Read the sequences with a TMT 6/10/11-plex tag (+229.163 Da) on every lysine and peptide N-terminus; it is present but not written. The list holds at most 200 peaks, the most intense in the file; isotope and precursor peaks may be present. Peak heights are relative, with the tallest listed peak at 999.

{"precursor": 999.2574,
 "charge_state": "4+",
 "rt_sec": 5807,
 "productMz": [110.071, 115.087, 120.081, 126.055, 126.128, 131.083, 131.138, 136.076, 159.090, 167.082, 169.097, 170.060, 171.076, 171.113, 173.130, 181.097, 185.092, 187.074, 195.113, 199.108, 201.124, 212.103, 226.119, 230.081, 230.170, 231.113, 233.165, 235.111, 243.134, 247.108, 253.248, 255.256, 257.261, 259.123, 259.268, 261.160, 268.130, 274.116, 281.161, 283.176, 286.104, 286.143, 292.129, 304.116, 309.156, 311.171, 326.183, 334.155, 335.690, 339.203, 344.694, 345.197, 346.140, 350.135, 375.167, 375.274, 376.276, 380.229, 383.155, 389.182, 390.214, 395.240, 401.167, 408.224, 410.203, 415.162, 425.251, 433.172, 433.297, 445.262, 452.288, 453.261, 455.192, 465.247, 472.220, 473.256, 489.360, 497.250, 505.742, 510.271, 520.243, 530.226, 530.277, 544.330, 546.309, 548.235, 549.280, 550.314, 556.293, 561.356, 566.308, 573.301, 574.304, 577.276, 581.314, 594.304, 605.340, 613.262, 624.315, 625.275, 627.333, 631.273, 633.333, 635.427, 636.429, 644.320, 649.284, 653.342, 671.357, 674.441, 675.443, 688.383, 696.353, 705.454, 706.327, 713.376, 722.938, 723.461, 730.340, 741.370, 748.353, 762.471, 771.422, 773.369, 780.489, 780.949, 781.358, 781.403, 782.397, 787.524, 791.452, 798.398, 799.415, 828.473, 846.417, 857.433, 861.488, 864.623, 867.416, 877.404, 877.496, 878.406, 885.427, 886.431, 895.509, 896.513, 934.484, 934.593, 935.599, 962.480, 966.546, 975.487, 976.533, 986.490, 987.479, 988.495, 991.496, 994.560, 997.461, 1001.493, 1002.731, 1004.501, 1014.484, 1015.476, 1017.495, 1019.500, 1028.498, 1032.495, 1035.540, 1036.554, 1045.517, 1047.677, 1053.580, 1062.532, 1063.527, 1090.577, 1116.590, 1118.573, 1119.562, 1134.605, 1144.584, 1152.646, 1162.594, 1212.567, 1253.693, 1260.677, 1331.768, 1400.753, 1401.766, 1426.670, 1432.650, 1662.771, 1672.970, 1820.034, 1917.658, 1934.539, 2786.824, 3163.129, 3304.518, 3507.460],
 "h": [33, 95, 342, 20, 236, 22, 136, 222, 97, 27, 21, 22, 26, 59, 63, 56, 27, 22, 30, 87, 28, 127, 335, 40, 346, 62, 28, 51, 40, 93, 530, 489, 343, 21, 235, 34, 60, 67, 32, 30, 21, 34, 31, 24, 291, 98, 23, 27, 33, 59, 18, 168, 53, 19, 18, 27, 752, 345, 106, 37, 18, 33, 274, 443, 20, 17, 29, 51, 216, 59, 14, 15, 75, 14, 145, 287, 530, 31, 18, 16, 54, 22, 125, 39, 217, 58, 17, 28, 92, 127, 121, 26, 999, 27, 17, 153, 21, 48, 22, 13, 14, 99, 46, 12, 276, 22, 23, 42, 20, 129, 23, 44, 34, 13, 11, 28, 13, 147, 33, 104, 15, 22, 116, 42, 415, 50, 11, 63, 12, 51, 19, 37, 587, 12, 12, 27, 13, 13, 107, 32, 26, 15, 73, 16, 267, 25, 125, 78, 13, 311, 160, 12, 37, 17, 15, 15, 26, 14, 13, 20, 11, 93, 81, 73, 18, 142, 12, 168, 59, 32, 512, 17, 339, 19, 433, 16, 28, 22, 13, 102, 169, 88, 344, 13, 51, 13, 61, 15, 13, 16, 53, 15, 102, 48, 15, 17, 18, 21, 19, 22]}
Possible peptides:
#1 DQTPQYTVPPNVWFGSFPTSDFTVSADGSFLK (very high, 99%)
PTMs: only the fixed ones; Chemical formula: C180[13C]8H271N39[15N]2O55; Calculated mass: 3992.9878 Da; Error: +3.2 ppm; Bonds covered: 19 of 31; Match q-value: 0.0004; From protein: DUF985 domain-containing protein (KIW84_040664, A0A9D4X603); Taxon: Pisum sativum; Neutral mass: 3993.000 Da; Stretches of unproven order: P9-D21
Matched peaks:
120.081: F immonium
126.128: reporter
131.138: reporter
136.076: Y immonium
159.090: W immonium
171.113: int TP-CO
173.130: int TV-CO
181.097: int TP-H2O
195.113: int PP
199.108: int TP
201.124: int TV
212.103: int PN
226.119: int PQ
230.170: intact tag
233.165: int FL-CO
261.160: int FL
268.130: int PTS-H2O
286.104: int TSD-H2O
286.143: int PTS
292.129: int QY
304.116: int TSD
309.156: int PPN
311.171: int PNV
334.155: int WF
345.197: b1
350.135: int SDF
376.276: y1
389.182: int PQY
401.167: int PTSD
408.224: int VPPN
445.262: a2
473.256: b2
489.360: y2
497.250: int PNVW
546.309: a3
548.235: int PTSDF
556.293: b3-H2O
574.304: b3
594.304: int PPNVW
636.429: y3
644.320: int PNVWF
649.284: int PTSDFT
653.342: b4-H2O
671.357: b4
705.454: y4-H2O
723.461: y4
741.370: int PPNVWF
762.471: y5-H2O
771.422: a5
780.489: y5
781.403: b5-H2O
799.415: b5
877.496: y6-H2O
895.509: y6
896.513: y6 13C
934.484: a6
962.480: b6
966.546: y7
1045.517: b7-H2O
1053.580: y8
1063.527: b7
1134.605: a8
1144.584: b8-H2O
1152.646: y9
1162.594: b8
1253.693: y10
1400.753: y11
1401.766: y11 13C

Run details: Organism: Lathyrus oleraceus subsp. oleraceus. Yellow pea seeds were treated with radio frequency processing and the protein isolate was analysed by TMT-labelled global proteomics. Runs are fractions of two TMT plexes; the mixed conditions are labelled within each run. Conditions of this sample: material: seed protein isolate. Enzyme used for proteolysis: trypsin. MS used: Q Exactive.